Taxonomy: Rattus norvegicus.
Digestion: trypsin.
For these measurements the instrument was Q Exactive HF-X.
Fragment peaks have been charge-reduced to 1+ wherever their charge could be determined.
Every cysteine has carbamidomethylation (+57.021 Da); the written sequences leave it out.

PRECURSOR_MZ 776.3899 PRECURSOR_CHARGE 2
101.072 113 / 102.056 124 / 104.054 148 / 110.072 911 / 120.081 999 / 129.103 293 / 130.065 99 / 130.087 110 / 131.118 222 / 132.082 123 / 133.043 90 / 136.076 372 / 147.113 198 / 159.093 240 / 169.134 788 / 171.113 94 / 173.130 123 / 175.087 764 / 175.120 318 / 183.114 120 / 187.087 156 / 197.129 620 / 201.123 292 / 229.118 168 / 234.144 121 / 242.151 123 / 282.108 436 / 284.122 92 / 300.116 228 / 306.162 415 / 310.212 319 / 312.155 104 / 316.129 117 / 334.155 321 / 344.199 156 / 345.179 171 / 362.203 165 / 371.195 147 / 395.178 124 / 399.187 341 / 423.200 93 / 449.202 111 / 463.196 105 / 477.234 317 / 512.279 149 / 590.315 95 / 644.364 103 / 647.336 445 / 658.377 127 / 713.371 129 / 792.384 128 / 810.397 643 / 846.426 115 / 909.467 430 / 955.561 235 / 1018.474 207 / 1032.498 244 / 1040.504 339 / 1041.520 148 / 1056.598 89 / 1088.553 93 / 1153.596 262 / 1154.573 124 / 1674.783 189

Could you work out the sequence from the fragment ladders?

With m/z 776.3899 and charge 2+, the precursor has a neutral mass of 1550.765 Da.

Series: y; read from: C-terminus; start: water plus a proton (19.018):
y1 147.113: +128.095 = K
y2 234.144: +87.031 = S
y3 362.203: +128.059 = Q
y4 477.234: +115.031 = D
y5 590.315: +113.081 = L/I
y6 647.336: +57.021 = G
y7 810.397: +163.061 = Y
y8 909.467: +99.070 = V
y9 1040.504: +131.037 = M
y10 1153.596: +113.092 = L/I
MH+ exceeds the last y ion by 398.18, corresponding to a gap (residues unknown)

Starting from a proton (1.007), the b series reads from the N-terminus:
b? 300.116: +299.109 = a gap (residues unknown)
b? 399.187: +99.071 = V
b? 512.279: +113.092 = L/I

That gives <299.109>VLMVYGLDQSK; these steps do not settle the rest. Leu and Ile weigh the same, so both are written L.

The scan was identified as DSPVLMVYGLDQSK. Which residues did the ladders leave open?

DSP accounts for the 299.109 gap (calc. 299.112).
Peptide mass: 1550.765 Da (calculated).

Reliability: 0.99
Annotated peaks: y_1 (147.113), y_2 (234.144), y_3 (362.203), y_4 (477.234), y_5 (590.315), y_6 (647.336), y_7 (810.397), y_8 (909.467), y_9 (1040.504), y_10 (1153.596), b_3 (300.116), b_4 (399.187), b_5 (512.279), y_1-H2O (129.103), y_1-NH3 (130.087), y_3-H2O (344.199), y_3-NH3 (345.179), y_7-H2O (792.384), b_3-H2O (282.108), a_4 (371.195), internal PVL (310.212), internal YGLD (449.202), imm Q (101.072), imm M (104.054), imm Y (136.076)